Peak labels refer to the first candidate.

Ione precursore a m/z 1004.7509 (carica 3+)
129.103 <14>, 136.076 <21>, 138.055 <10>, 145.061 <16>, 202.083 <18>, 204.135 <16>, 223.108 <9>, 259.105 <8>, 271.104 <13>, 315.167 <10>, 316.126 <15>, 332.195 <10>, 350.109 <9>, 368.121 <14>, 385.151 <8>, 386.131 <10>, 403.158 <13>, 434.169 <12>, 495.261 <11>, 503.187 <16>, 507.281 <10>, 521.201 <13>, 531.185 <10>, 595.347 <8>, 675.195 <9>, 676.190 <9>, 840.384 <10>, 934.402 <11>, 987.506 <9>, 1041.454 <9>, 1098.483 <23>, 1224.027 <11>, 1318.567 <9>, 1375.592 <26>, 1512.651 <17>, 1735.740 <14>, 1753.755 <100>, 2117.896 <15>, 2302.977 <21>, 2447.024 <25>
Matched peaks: 204.14 y2+, 332.20 y3+, 495.26 y4+, 840.38 y9+, 1041.45 y12+, 1098.48 y13+, 1318.57 y15+, 1375.59 y16+, 1512.65 y17+, 1753.76 y20+, 934.40 y21++, 2117.90 y23+, 2302.98 y26+, 2447.02 y28+, 1224.03 y28++, 145.06 b2+, 202.08 b3+, 316.13 b4+, 403.16 b5+, 129.10 y1-H2O+, 315.17 y3-NH3+, 1735.74 y20-H2O+, 385.15 b5-H2O+, 386.13 b5-NH3+, 259.11 internal-GNS, 136.08 imm Y
What it could be:
- SGGNSYGSGGASYNPGSHGGYGGGSGGGSSYQGK (prob. 99%)
Modified residues: none | Molecular formula: C123H174N40O50 | Calculated monoisotopic mass: 3011.2302 Da | Share of listed intensity explained: 75% | Observed mass: 3011.231 Da | Order taken from the database: S1-G2, G7-S8, G9-A11, S12-Y13, P15-S17, G20-Y21, G23-S25, G26-S30, G33-K34

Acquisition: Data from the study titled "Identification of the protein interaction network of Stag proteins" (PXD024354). The origin of the sample is Homo sapiens. Sample conditions: strain: HCT116 RAD21-mAID-mClover OsTIR1; material: chromatin-bound protein immunoprecipitate. Protease: trypsin. What were the spectra measured on? Q Exactive. Fragment m/z values are singly charged equivalents where a charge could be assigned, and as recorded otherwise.